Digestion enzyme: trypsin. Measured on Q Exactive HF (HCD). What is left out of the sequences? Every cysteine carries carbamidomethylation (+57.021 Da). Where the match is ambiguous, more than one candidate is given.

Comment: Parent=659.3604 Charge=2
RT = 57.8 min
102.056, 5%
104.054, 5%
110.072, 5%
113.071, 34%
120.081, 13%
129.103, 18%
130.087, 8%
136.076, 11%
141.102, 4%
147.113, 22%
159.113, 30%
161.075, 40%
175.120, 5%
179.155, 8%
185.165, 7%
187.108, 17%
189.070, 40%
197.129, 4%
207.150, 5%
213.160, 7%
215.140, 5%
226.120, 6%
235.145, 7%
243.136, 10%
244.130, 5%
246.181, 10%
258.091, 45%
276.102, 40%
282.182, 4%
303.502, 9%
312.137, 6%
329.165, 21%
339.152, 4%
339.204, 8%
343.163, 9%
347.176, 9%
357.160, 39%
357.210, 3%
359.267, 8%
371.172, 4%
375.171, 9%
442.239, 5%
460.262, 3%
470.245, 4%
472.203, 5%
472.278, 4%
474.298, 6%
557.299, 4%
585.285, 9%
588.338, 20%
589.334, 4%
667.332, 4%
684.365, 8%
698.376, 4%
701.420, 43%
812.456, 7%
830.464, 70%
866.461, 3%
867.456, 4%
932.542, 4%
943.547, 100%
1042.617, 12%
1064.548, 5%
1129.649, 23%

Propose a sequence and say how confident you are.
GMSVLELNDLVK (0.99)

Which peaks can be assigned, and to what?
147.11 y1
246.18 y2
359.27 y3
474.30 y4
588.34 y5
701.42 y6
830.46 y7
943.55 y8
472.28 y8++
1042.62 y9
1129.65 y10
189.07 b2
276.10 b3
375.17 b4
129.10 y1-H2O
130.09 y1-NH3
812.46 y7-H2O
258.09 b3-H2O
357.16 b4-H2O
470.25 b5-H2O
161.08 a2
347.18 a4
159.11 internal SV-CO
185.17 internal VL-CO
187.11 internal SV
213.16 internal VL
215.14 internal LE-CO
243.14 internal LE
343.16 internal LND
472.20 internal ELND
102.06 imm(E)
104.05 imm(M)

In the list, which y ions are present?
y1, y2, y3, y4, y5, y6, y7, y8, y9 and y10.